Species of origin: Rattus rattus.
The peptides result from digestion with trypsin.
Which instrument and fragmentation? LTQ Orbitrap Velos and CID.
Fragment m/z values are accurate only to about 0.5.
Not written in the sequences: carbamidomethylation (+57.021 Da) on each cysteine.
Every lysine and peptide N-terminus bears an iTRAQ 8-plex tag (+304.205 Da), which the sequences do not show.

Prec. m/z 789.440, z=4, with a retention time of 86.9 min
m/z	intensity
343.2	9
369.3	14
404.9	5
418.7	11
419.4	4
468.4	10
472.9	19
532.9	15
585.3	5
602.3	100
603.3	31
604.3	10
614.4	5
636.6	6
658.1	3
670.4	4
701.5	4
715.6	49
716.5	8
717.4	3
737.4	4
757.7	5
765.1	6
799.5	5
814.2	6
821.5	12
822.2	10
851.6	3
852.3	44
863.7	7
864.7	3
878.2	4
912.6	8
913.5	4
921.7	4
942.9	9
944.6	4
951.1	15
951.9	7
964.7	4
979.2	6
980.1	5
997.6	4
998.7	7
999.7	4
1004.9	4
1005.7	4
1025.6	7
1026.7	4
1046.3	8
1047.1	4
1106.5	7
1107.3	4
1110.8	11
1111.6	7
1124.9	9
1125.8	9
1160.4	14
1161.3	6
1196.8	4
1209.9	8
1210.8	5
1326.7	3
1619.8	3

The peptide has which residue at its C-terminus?
R, arginine.

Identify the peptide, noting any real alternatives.
KVVEYSDVILEVLDARDPLGCR [secure]

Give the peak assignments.
602.3 y5, 944.6 y8, 472.9 y8++, 636.6 y11++, 757.7 y13++, 814.2 y14++, 863.7 y15++, 964.7 y17++, 1046.3 y18++, 1110.8 y19++, 1160.4 y20++, 737.4 b1, 369.3 b1++, 468.4 b3++, 532.9 b4++, 658.1 b6++, 715.6 b7++, 765.1 b8++, 821.5 b9++, 942.9 b11++, 852.3 b17+++, 585.3 y5-NH3, 418.7 b2++ or y11-H2O+++, 1209.9 y21++ or b5-H2O, 603.3 y5 iso1

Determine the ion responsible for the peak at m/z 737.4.
The ion b1 gives the peak at m/z 737.4; it corresponds to the first residue (K), charge 1+.